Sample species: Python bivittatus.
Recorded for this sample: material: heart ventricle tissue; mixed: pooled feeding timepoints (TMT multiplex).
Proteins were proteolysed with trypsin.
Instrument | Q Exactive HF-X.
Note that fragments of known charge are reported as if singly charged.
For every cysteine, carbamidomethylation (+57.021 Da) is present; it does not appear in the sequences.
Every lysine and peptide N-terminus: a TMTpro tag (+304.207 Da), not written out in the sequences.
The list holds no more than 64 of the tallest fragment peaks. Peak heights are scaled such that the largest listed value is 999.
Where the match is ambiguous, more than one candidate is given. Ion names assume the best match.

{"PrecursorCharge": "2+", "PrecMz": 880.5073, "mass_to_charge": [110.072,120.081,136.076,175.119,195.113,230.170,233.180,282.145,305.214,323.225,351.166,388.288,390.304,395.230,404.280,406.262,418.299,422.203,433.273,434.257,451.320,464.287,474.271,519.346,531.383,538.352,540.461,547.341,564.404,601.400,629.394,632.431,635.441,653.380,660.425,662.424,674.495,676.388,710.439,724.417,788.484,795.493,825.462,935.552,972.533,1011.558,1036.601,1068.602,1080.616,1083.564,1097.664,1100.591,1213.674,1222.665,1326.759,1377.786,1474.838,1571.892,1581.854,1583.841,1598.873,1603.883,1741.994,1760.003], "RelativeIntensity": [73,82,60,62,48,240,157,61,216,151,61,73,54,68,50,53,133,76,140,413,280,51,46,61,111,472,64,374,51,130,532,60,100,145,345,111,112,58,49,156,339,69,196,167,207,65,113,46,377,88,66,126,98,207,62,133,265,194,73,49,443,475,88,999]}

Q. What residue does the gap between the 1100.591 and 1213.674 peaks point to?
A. A gap of 113.083 fits leucine or isoleucine (L/I), residue mass 113.084.

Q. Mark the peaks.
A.
- y1+ +K, 451.320
- y2+ +S, 538.352
- y3+ +D, 653.380
- y4+ +A, 724.417
- y5+ +T, 825.462
- y6+ +F, 972.533
- y7+ +Q, 1100.591
- y8+ +L, 1213.674
- y9+ +L, 1326.759
- b1+ +E, 434.257
- b2+ +L, 547.341
- b3+ +L, 660.425
- b4+ +Q, 788.484
- b5+ +F, 935.552
- b6+ +T, 1036.601
- b8+ +AD, 1222.665
- y7-NH3+, 1083.564
- a1+, 406.262
- a2+, 519.346
- a3+, 632.431
- p+, 1760.003
- imm. F, 120.081
- intact tag, 305.214

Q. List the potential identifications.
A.
- ELLQFTADSK, 99%